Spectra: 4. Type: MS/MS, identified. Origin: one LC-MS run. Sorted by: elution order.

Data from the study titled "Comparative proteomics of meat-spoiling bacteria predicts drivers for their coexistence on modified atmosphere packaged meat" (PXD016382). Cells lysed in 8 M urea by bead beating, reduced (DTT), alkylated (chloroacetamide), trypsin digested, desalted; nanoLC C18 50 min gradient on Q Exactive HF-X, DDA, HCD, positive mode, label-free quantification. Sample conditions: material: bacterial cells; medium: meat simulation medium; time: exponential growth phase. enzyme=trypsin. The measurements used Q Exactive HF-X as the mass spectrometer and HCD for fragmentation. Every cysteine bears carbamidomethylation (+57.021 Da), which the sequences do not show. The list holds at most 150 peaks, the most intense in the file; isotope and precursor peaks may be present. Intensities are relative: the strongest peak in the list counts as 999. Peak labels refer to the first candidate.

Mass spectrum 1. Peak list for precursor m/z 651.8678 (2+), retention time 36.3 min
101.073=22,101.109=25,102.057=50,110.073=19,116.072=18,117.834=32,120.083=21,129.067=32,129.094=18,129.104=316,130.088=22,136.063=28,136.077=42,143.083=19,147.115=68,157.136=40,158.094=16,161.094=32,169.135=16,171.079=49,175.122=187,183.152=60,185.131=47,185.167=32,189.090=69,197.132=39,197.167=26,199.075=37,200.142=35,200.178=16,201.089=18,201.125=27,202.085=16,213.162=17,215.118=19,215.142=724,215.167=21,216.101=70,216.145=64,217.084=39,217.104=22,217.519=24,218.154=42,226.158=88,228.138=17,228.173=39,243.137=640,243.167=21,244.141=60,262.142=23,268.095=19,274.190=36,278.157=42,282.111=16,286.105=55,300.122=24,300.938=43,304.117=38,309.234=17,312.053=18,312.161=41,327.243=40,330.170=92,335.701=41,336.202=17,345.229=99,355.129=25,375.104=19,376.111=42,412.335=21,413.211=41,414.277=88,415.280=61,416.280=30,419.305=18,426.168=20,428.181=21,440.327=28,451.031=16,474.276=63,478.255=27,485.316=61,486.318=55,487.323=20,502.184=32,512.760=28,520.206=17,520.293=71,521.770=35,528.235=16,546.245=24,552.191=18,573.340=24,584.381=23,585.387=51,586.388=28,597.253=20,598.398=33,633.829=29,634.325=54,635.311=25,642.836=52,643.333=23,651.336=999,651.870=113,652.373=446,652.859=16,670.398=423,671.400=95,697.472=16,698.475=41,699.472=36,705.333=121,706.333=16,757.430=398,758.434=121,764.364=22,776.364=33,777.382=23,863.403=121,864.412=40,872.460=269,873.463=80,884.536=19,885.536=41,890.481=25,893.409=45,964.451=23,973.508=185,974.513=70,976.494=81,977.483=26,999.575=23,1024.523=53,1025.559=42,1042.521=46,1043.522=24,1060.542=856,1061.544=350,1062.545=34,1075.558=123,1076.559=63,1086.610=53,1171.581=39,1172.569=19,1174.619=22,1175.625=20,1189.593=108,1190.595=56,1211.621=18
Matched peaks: [(101.109, "a1"), (129.104, "y1-H2O"), (130.088, "y1-NH3"), (147.115, "y1"), (200.178, "a2"), (228.173, "b2"), (278.157, "y2"), (309.234, "b3-H2O"), (327.243, "b3"), (412.335, "a4"), (440.327, "b4"), (520.206, "y5-NH3"), (598.398, "b6"), (651.870, "parent^2"), (705.333, "y7"), (706.333, "y7 iso1"), (776.364, "y8"), (863.403, "y9"), (864.412, "y9 iso1"), (976.494, "y10"), (1025.559, "b11"), (1075.558, "y11"), (1076.559, "y11 iso1"), (1174.619, "y12"), (1175.625, "y12 iso1")]
Ranking:
1) KVVISAPASGDMK (very likely)
Likely co-fragmented peptide: IESTDSPVEAVR/2 at m/z 651.84, with y1 175.122, b2 243.137, y2 274.190, b3 330.170, y3 345.229, y4 474.276, b5 546.245, y5 573.340, y6 670.398, y7 757.430, y8 872.460, y9 973.508, y10 1060.542

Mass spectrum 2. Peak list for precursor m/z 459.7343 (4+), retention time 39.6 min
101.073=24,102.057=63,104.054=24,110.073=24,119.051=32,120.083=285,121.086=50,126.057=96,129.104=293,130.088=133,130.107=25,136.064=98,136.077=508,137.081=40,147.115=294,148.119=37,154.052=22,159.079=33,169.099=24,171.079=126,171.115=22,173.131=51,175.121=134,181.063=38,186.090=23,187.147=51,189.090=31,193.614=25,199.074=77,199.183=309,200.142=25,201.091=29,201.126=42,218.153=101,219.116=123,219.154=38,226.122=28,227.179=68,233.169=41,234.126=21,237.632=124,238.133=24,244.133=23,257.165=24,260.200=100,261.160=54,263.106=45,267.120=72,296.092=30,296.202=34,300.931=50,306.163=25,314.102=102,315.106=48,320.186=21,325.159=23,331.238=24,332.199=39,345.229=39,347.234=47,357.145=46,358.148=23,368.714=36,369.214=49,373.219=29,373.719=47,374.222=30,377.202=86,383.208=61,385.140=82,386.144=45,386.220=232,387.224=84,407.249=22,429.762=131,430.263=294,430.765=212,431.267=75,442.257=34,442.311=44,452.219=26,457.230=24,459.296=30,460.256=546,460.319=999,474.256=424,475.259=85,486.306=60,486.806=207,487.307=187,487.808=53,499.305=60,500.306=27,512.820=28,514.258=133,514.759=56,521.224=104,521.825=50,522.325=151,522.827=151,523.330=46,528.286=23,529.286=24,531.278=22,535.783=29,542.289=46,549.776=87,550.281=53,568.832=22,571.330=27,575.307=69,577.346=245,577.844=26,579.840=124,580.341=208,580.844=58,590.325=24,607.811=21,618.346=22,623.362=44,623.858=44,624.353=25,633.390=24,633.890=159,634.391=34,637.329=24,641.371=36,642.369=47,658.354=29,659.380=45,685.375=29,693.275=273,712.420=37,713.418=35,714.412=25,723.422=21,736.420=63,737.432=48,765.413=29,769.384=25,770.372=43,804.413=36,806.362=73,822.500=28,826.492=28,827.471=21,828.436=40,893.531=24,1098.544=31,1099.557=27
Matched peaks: [(101.073, "immonium Q"), (104.054, "immonium M"), (110.073, "immonium H"), (120.083, "immonium F"), (121.086, "immonium F iso1"), (136.077, "immonium Y"), (137.081, "immonium Y iso1"), (175.121, "y1"), (237.632, "y4^2"), (238.133, "y4^2 iso1"), (306.163, "y2"), (325.159, "b6-NH3^2"), (377.202, "y3"), (383.208, "b7^2"), (457.230, "y4-NH3"), (474.256, "y4"), (475.259, "y4 iso1"), (514.258, "b9^2"), (514.759, "b9^2 iso1"), (549.776, "b10^2"), (550.281, "b10^2 iso1"), (575.307, "y5"), (765.413, "b7"), (1098.544, "b10")]
Ranking:
1) KTHNQGVFDAYTPAMR (near certain)

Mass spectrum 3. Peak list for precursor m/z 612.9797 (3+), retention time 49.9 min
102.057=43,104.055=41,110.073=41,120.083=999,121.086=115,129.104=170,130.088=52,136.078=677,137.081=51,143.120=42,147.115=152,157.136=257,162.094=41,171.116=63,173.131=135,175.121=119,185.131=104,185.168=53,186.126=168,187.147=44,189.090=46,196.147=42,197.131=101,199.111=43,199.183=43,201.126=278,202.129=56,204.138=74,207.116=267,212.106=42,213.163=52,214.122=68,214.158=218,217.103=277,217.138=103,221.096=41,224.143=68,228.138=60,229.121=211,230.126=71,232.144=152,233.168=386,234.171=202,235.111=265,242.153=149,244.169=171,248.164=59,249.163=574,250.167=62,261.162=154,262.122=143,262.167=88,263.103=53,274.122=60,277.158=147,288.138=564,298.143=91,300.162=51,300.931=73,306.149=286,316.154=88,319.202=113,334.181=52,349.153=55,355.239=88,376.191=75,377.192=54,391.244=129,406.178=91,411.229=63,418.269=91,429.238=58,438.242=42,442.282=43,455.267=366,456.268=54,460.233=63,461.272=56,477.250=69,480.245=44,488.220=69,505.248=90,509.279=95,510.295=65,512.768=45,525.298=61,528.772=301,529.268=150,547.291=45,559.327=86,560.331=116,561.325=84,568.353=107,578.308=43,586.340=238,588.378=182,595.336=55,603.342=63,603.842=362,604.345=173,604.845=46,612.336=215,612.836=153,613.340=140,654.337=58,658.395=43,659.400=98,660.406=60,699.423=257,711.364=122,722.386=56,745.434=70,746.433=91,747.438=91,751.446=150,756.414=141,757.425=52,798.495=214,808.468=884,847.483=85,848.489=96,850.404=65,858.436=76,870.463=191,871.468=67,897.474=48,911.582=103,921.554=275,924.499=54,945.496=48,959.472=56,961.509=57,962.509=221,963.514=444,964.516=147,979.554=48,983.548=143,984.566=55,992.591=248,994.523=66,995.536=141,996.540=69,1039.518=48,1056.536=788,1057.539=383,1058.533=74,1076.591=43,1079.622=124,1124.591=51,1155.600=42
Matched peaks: [(102.057, "immonium E"), (110.073, "immonium H"), (120.083, "immonium F"), (121.086, "immonium F iso1"), (136.078, "immonium Y"), (137.081, "immonium Y iso1"), (175.121, "y1"), (249.163, "a2"), (250.167, "a2 iso1"), (277.158, "b2"), (334.181, "b3"), (349.153, "int. SFN"), (406.178, "int. GSFN"), (480.245, "y8^2"), (525.298, "y4"), (528.772, "y9^2"), (578.308, "y10^2"), (654.337, "y5"), (711.364, "y6"), (858.436, "y7"), (1039.518, "y9-NH3"), (1056.536, "y9"), (1057.539, "y9 iso1"), (1155.600, "y10")]
Ranking:
1) LYGSFNVPTFGEHNVR (near certain)
Likely co-fragmented peptide: FSAIGYGIVATK/2 at m/z 613.85, with y1 147.115, b2 235.111, y2 248.164, b3 306.149, y3 319.202, y4 418.269, y6 588.378, y7 751.446, y8 808.468, y9 921.554, y10 992.591, y11 1079.622

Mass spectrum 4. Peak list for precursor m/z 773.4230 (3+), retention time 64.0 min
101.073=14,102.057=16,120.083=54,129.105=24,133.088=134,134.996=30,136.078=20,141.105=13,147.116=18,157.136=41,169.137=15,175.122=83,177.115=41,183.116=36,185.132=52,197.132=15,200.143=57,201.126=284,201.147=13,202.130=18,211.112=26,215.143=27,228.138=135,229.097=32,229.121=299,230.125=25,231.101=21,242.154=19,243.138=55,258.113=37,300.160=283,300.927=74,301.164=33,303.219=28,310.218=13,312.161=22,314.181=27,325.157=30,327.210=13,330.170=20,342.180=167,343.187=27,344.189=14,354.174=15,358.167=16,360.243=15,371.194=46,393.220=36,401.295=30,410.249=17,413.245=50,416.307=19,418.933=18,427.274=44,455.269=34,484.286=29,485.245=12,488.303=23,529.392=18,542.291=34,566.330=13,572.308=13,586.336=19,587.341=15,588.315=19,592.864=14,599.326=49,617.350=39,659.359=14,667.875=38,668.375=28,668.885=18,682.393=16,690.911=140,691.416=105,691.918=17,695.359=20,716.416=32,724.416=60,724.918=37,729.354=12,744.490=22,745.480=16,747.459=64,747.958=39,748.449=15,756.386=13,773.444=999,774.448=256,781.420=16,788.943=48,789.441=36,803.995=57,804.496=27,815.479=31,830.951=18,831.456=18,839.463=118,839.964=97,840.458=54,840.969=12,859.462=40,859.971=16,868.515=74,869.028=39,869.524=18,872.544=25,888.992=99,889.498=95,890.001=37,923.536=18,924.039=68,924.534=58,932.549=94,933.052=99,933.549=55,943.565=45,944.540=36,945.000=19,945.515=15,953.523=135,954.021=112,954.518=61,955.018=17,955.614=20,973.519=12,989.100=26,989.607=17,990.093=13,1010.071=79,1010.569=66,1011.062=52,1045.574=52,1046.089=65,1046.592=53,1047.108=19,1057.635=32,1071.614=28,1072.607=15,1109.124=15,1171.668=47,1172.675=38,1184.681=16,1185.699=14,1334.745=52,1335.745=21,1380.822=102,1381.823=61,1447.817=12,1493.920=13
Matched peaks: [(101.073, "immonium Q"), (102.057, "immonium E"), (136.078, "immonium Y"), (175.122, "y1"), (200.143, "y3-NH3^2"), (201.126, "a2"), (202.130, "a2 iso1"), (211.112, "b2-H2O"), (229.121, "b2"), (230.125, "b2 iso1"), (300.160, "b3"), (301.164, "b3 iso1"), (303.219, "y2"), (312.161, "int. EVT-H2O"), (330.170, "int. EVT"), (344.189, "int. TEL"), (413.245, "b4"), (416.307, "y3"), (529.392, "y4"), (542.291, "b5"), (586.336, "y10^2"), (659.359, "y11-NH3^2"), (667.875, "y11^2"), (668.375, "y11^2 iso1"), (724.416, "y12^2"), (724.918, "y12^2 iso1"), (744.490, "y6"), (788.943, "y13^2"), (789.441, "y13^2 iso1"), (830.951, "y14-NH3^2"), (831.456, "y14-NH3^2 iso1"), (839.463, "y14^2"), (839.964, "y14^2 iso1"), (840.458, "y14^2 iso2"), (872.544, "y7"), (888.992, "y15^2"), (889.498, "y15^2 iso1"), (890.001, "y15^2 iso2"), (945.000, "y16-NH3^2"), (953.523, "y16^2"), (954.021, "y16^2 iso1"), (954.518, "y16^2 iso2"), (955.018, "y16^2 iso3"), (1010.071, "y17^2"), (1010.569, "y17^2 iso1"), (1011.062, "y17^2 iso2"), (1045.574, "y18^2"), (1057.635, "y9"), (1171.668, "y10"), (1172.675, "y10 iso1"), (1334.745, "y11"), (1335.745, "y11 iso1"), (1447.817, "y12")]
Ranking:
1) DLALEVTELYNNAQSQLIKR (very likely)